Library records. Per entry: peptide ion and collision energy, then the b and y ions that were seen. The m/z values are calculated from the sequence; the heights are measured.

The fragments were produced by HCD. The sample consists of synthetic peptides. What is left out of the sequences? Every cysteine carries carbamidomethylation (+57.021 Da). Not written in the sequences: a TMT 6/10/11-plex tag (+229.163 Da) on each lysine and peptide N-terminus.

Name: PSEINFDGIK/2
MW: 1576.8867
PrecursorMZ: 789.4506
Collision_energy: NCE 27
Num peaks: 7
376.276 416 y1
543.298 250 b3
546.381 999 y3
656.382 166 b4
770.425 83 b5
922.520 83 y6
1032.520 416 b7

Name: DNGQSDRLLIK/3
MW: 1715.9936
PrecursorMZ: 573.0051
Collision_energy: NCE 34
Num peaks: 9
345.197 250 b1
376.276 749 y1
436.318 999 y5++
489.360 500 y2
501.744 500 b7++
602.444 250 y3
686.909 749 y10++
715.528 250 y4
846.379 500 b6

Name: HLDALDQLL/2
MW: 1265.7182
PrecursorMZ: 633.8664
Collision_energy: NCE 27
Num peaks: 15
132.102 20 y1
245.186 90 y2
333.692 50 b4++
367.229 10 b1
373.245 20 y3
390.234 60 b5++
447.748 260 b6++
480.313 20 b2
511.777 999 b7++
568.319 240 b8++
595.340 30 b3
666.377 70 b4
779.461 90 b5
894.488 120 b6
1022.547 150 b7

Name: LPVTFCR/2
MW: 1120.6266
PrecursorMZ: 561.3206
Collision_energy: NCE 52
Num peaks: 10
175.119 559 y1
335.150 160 y2
343.254 999 b1
440.307 160 b2
482.218 80 y3
539.375 200 b3
583.266 110 y4
640.423 70 b4
682.334 50 y5
779.387 140 y6

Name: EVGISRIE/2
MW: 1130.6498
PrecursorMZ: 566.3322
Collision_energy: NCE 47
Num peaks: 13
148.060 110 y1
261.145 160 y2
359.213 549 b1
417.246 50 y3
436.264 240 b6++
458.281 300 b2
504.278 80 y4
515.303 999 b3
617.362 40 y5
628.387 350 b4
674.383 100 y6
715.419 210 b5
773.452 250 y7

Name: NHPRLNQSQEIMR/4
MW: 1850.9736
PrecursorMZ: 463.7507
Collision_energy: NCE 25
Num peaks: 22
175.119 250 y1
210.125 42 y3++
241.140 125 b2++
306.159 333 y2
321.189 42 b6+++
338.676 42 y5++
344.213 83 b1
363.875 500 b7+++
392.886 416 b8+++
419.243 624 y3
435.572 166 b9+++
457.910 83 y11+++
478.586 166 b10+++
481.272 500 b2
545.309 874 b7++
548.286 999 y4
588.825 666 b8++
652.855 333 b9++
676.345 458 y5
686.362 166 y11++
717.376 208 b10++
763.377 125 y6

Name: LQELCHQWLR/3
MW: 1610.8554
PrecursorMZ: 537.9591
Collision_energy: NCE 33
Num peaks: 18
175.119 333 y1
288.203 143 y2
343.254 143 b1
370.204 476 y5++
450.219 190 y6++
471.313 285 b2
474.282 523 y3
505.768 190 b6++
506.761 143 y7++
569.797 476 b7++
600.355 999 b3
602.341 809 y4
662.837 95 b8++
713.440 523 b4
719.379 95 b9++
739.400 571 y5
873.470 380 b5
899.430 285 y6

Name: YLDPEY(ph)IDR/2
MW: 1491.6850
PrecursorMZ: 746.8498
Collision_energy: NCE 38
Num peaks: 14
175.119 569 y1
290.146 50 y2
393.234 330 b1
403.230 30 y3
506.318 150 b2
621.345 999 b3
646.260 100 y4
718.397 20 b4
847.440 160 b5
872.355 909 y6
987.382 40 y7
1090.470 40 b6
1203.554 10 b7
1318.581 70 b8

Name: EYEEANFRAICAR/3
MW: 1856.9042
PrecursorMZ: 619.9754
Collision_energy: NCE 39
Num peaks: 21
175.119 999 y1
246.156 120 y2
359.213 330 b1
406.187 310 y3
447.242 100 y7++
504.264 60 y8++
519.271 290 y4
522.276 310 b2
539.782 500 y9++
590.308 689 y5
604.304 240 y10++
634.809 160 b8++
651.319 559 b3
670.328 180 b9++
726.870 90 b10++
750.357 290 y12++
780.361 519 b4
806.885 140 b11++
842.404 210 b12++
851.398 809 b5
965.441 210 b6